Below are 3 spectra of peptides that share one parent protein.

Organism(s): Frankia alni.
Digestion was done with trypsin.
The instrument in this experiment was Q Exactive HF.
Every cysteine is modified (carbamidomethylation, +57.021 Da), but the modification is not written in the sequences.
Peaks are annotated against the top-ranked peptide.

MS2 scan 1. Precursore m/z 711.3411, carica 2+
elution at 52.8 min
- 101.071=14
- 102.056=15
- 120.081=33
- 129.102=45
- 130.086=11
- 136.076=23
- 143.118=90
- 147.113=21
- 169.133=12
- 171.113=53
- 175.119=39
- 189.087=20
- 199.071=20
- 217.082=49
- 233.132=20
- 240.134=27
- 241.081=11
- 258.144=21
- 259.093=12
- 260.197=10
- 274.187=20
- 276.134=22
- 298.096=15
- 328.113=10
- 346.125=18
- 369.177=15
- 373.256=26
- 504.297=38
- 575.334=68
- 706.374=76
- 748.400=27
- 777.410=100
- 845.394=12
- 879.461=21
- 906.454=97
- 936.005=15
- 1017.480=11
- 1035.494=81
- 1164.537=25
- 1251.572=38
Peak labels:
777.410,y7
906.454,y8
143.118,a2
1035.494,y9
706.374,y6
575.334,y5
171.113,b2
217.082,int SE
175.119,y1
1251.572,y11
504.297,y4
240.134,b3-H2O
373.256,y3
1164.537,y10
258.144,b3
189.087,int SE-CO
274.187,y2
199.071,int SE-H2O
346.125,int SEE
369.177,b4-H2O
102.056,imm E
259.093,int EE
241.081,int EE-H2O
1017.480,y9-H2O
328.113,int SEE-H2O
Ranked matches:
1) GLSEEEAMAMVVR: 99%

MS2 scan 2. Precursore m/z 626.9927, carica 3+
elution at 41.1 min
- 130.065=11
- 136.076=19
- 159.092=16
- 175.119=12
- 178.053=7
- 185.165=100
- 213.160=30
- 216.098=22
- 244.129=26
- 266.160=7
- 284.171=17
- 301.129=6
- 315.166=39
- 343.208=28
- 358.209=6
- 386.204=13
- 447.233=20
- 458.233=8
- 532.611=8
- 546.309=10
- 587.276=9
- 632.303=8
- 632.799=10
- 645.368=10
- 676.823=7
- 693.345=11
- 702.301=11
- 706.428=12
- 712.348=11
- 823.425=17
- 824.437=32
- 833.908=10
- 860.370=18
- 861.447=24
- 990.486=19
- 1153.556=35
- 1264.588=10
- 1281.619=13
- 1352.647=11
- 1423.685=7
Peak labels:
185.165,a2
315.166,int SGVA
1153.556,y9
213.160,b2
244.129,int VSG
861.447,y7
447.233,y3
136.076,imm Y
990.486,y8
284.171,y2
1281.619,y10
712.348,y12(2+)
1352.647,y11
833.908,y15(2+)
632.799,y10-NH3(2+)
1264.588,y10-NH3
645.368,y5
546.309,y4
632.303,y10-H2O(2+)
266.160,y2-H2O
1423.685,y12
676.823,y11(2+)
301.129,int YH
Ranked matches:
1) LVSGVAAQYESEVVYHK: 99%

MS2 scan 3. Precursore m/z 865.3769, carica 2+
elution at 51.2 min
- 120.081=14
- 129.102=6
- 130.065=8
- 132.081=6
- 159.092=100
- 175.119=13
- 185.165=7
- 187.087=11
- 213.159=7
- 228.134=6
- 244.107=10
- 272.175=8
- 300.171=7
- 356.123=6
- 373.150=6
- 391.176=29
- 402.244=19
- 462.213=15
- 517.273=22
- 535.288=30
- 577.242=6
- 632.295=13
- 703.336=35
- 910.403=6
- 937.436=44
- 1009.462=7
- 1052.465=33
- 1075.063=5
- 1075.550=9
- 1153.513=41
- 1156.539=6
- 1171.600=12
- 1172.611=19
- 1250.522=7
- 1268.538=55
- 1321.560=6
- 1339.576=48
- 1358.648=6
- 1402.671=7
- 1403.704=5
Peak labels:
159.092,imm W
1268.538,y11
1339.576,y12
937.436,y8
1153.513,y10
703.336,y6
1052.465,y9
391.176,b3
517.273,y4
402.244,y3
462.213,b4
120.081,imm F
632.295,y5
175.119,y1
187.087,b2-H2O
244.107,int GW
1250.522,y11-H2O
373.150,int WAD
1321.560,y12-H2O
577.242,b5
228.134,int VQ
Ranked matches:
1) FGWADTDAYADDVQR: 99%

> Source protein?
Transport protein associated with Fe-S cluster assembly (sufB, Q0RH29).

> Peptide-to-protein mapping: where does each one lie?
FGWADTDAYADDVQR (17-31), LVSGVAAQYESEVVYHK (120-136), GLSEEEAMAMVVR (427-439).

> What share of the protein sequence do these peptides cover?
45 of 470 residues (10%).